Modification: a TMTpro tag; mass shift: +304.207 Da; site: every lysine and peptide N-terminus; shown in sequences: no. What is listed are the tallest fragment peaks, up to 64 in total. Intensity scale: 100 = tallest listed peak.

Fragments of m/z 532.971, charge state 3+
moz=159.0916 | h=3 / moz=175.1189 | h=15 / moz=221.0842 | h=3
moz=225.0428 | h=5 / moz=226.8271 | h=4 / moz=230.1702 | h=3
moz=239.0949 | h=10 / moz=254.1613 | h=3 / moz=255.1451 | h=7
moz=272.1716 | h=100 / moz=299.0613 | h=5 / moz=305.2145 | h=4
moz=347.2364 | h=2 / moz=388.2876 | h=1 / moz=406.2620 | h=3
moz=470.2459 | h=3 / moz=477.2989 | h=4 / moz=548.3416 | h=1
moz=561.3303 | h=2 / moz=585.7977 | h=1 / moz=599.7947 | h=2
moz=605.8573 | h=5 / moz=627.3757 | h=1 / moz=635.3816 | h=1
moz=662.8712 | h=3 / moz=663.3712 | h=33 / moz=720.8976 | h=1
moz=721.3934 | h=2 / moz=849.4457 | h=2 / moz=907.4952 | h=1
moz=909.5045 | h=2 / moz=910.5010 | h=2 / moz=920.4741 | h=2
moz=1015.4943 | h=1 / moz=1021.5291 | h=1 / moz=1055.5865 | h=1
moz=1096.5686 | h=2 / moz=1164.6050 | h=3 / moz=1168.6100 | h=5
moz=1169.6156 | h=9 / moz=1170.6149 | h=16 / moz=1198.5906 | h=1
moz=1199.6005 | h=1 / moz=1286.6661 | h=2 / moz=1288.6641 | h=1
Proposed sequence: TAWKDDPR
P(correct): 99%
Modifications: only the fixed ones; Chemical formula: C59[13C]14H115N15[15N]4O20; Monoisotopic mass: 1595.8917 Da; Neutral mass: 1595.891 Da; Order not shown by the fragments: W3-K4
Fragment assignments:
159.09 → imm W
175.12 → y_1
254.16 → y_2-H2O
255.15 → y_2-NH3
272.17 → y_2
305.21 → whole tag
406.26 → b_1
477.30 → b_2
548.34 → b_4²⁺
605.86 → b_5²⁺
635.38 → a_3
849.45 → internal-WKDD

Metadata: Digestion enzyme: trypsin. Instrument for these spectra: Orbitrap Fusion Lumos.